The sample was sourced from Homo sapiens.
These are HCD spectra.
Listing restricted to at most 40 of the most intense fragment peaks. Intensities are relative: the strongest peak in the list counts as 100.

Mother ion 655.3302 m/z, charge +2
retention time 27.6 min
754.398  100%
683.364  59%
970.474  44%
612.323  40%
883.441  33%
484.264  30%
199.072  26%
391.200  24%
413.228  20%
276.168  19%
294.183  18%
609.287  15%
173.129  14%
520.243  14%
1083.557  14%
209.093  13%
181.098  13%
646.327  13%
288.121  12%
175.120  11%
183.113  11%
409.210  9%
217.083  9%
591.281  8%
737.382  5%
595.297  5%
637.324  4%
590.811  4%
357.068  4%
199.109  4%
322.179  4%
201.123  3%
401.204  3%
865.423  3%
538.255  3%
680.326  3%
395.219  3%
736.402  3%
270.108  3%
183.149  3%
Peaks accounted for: 175.120 (y1), 276.168 (y2), 413.228 (y3), 484.264 (y4), 612.323 (y5), 683.364 (y6), 754.398 (y7), 883.441 (y8), 970.474 (y9), 1083.557 (y10), 590.811 (y11++), 395.219 (y3-H2O), 595.297 (y5-NH3), 865.423 (y8-H2O), 209.093 (b2-H2O), 322.179 (b3-H2O), 409.210 (b4-H2O), 538.255 (b5-H2O), 609.287 (b6-H2O), 680.326 (b7-H2O), 199.109 (a2), 646.327 (parent-H2O++), 173.129 (internal LS-CO), 183.113 (internal LS-H2O), 199.072 (internal SE-H2O), 201.123 (internal LS), 217.083 (internal SE), 270.108 (internal SEA-H2O), 288.121 (internal SEA), 401.204 (internal LSEA)
Leading candidate: EPLSEAAQAHTR (99%)
PTMs: none; Molecular formula: C54H88N18O20; Theoretical neutral mass: 1308.6422 Da; Explained intensity: 85%; Backbone bonds with an ion: 11 of 11; Protein: E3 ubiquitin-protein ligase BRE1B (RNF40, O75150); Residues: 220-231; Neutral mass: 1308.646 Da